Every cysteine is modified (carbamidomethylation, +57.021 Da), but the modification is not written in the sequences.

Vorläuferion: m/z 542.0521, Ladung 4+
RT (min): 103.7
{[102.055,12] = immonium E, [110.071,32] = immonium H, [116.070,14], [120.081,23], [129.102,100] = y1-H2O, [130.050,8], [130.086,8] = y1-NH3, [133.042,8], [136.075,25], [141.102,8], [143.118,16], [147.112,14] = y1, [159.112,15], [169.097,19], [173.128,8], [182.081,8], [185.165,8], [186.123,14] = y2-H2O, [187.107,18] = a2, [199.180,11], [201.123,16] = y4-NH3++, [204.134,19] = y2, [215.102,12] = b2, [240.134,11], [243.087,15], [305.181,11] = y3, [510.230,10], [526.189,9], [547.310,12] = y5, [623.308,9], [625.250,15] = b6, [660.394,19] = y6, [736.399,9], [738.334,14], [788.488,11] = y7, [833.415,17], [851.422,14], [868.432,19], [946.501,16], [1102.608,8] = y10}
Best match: VDTGDHVIIINAEKIELTGK
Match probability: 90%
Theoretical neutral mass: 2164.1739 Da
Error: +2.5 ppm
Explained intensity: 51%
Bonds covered: 9 of 19
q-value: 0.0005
From protein: Large ribosomal subunit protein uL13 (rplM, P70974)
Protein's organism: Bacillus subtilis
Neutral mass: 2164.179 Da
Peptide ends: one end was not made by the enzyme

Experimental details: The sample was obtained from Bacillus subtilis subsp. subtilis str. 168. Conditions of this sample: strain: 168 trp+; material: cells (intracellular proteins); extract: Lys-C digest; method: Q Exactive, HCD. These are HCD spectra.